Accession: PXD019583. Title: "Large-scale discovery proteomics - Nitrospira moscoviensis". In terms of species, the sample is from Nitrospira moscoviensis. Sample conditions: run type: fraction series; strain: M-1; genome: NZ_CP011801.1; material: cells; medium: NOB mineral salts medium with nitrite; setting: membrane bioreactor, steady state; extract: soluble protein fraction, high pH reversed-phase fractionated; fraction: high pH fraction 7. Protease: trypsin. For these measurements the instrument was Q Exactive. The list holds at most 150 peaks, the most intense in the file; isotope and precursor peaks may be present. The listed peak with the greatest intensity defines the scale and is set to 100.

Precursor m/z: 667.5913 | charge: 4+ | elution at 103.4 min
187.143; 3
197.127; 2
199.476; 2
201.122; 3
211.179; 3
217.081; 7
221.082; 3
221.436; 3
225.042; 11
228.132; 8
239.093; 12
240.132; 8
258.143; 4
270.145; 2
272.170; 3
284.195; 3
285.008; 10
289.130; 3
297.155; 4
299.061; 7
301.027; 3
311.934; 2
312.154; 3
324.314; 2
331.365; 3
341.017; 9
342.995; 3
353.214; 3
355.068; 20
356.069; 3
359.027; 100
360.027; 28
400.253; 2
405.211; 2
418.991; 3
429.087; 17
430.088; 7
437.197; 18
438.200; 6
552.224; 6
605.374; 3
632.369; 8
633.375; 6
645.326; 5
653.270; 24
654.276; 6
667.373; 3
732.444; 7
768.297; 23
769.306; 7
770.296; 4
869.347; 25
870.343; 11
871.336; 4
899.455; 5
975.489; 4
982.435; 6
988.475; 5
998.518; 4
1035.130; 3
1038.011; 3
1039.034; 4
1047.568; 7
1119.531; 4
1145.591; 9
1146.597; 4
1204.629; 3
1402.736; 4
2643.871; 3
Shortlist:
1. GIGSLFVTNDREIIGILTDTDMMR (0.90)
Monoisotopic mass: 2666.3408 Da; Explained intensity: 33%; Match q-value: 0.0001; Protein's organism: Nitrospira moscoviensis
Explained peaks:
437.197,y3 +MMR
552.224,y4 +D
653.270,y5 +T
768.297,y6 +D
869.347,y7 +T
982.435,y8 +L
228.132,b3 +GIG
645.326,b12++
1402.736,b13 +I
289.130,y2-NH3
988.475,y17-H2O++
1038.011,y18-H2O++
297.155,b4-H2O
240.132,int. IGS-H2O
258.143,int. IGS
284.195,int. IIG
405.211,int. GSLF
438.200,y3 13C
654.276,y5 13C
769.306,y6 13C
870.343,y7 13C